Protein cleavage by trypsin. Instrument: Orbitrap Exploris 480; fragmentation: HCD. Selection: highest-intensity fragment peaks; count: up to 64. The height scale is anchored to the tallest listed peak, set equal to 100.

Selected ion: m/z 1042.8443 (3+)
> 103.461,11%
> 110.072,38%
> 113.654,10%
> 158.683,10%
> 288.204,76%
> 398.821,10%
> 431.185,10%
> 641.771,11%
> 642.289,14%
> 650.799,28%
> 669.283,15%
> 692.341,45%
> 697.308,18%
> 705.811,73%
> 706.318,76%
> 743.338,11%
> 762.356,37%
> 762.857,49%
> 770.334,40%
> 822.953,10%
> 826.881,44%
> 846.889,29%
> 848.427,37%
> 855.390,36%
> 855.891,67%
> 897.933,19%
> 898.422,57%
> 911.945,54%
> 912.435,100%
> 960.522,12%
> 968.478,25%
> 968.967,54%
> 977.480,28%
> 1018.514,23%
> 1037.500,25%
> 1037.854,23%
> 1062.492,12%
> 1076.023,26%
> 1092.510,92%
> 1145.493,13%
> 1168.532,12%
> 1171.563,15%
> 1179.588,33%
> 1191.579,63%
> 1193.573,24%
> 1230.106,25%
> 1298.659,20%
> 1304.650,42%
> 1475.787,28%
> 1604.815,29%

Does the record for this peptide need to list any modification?
None to report.

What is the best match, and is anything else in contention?
1) DSDLTHTPMFHQIEGLLVDEGVSMADLR, confident, 99%

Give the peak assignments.
288.20  y2+
692.34  y6+
848.43  y8+
977.48  y9+
1092.51  y10+
1191.58  y11+
1304.65  y12+
431.19  b4+
669.28  b6+
770.33  b7+
1145.49  b10+
641.77  b11++
705.81  b12++
762.36  b13++
826.88  b14++
855.39  b15++
968.48  b17++
1168.53  b21++
697.31  b12-NH3++
110.07  Imm-H
706.32  b12++ iso1
762.86  b13++ iso1
855.89  b15++ iso1

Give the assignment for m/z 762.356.
m/z 762.356 is identified as b13++, representing the first 13 residues (DSDLTHTPMFHQI), charge 2+.